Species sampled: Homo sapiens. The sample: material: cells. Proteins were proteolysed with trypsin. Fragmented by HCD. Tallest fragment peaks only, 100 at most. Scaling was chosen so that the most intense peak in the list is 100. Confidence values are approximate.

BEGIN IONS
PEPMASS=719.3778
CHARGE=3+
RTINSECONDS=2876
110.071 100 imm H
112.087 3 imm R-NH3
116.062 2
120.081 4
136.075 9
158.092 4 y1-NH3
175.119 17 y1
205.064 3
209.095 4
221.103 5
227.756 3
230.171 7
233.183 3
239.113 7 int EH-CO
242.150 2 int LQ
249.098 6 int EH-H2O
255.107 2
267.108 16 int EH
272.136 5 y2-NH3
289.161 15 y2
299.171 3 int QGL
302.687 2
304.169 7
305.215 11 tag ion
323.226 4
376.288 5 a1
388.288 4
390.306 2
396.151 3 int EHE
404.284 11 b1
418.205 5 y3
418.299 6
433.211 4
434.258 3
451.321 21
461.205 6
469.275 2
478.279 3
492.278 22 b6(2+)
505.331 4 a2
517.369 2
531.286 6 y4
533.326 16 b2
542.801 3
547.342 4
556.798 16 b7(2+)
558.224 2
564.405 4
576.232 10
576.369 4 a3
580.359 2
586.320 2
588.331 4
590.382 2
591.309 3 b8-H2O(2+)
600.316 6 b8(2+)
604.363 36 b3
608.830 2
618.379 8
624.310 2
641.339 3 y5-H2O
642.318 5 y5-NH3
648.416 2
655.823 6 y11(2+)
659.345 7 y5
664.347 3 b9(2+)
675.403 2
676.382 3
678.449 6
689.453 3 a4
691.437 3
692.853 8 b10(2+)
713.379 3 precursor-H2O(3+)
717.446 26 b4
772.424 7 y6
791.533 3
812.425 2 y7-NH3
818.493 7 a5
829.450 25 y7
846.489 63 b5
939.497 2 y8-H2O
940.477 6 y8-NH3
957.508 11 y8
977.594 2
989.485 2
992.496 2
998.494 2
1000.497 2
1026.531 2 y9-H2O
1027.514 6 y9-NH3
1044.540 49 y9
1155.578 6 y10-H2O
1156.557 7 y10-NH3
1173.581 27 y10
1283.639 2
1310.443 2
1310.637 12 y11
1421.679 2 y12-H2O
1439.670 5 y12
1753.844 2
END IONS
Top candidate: [+304.2071]-VEALEHESQGLQLENR - secure
Formula: C85[13C]7H151N25[15N]2O32 | Calculated monoisotopic mass: 2155.1194 Da | Error: -3.6 ppm | Share of listed intensity explained: 77% | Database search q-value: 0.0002 | Taxon: Homo sapiens